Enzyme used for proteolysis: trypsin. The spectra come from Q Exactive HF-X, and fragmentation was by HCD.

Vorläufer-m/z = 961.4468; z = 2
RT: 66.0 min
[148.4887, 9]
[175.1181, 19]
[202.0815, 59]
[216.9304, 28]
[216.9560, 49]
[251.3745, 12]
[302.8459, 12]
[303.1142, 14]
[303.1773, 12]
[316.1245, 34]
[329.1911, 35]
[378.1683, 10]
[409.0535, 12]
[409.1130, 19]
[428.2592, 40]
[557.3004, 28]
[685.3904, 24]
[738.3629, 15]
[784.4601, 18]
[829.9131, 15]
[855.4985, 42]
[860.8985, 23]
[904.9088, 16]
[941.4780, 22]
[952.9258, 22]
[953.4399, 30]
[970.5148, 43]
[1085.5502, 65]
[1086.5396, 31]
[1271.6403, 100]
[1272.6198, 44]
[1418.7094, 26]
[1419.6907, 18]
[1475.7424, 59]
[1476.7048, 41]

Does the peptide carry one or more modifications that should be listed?
No modification to report.

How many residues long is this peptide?
17 residues.

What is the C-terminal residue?
The residue is arginine (R).

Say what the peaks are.
175.1181 → y1
202.0815 → b2
316.1245 → b3
329.1911 → y3
428.2592 → y4
557.3004 → y5
685.3904 → y6
738.3629 → y13^2
784.4601 → y7
855.4985 → y8
860.8985 → y15^2
952.9258 → p-NH3^2
970.5148 → y9
1085.5502 → y10
1271.6403 → y11
1418.7094 → y12
1475.7424 → y13

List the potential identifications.
1. NSNMGFWDDAVKEVGPR (99%)

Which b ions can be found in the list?
b2 and b3.

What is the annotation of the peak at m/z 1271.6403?
The peak at m/z 1271.6403 is the ion y11, which here means the last 11 residues (WDDAVKEVGPR), charge 1+.

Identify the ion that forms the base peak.
The identity of the m/z 1271.6403 peak is y11: the last 11 residues (WDDAVKEVGPR), charge 1+.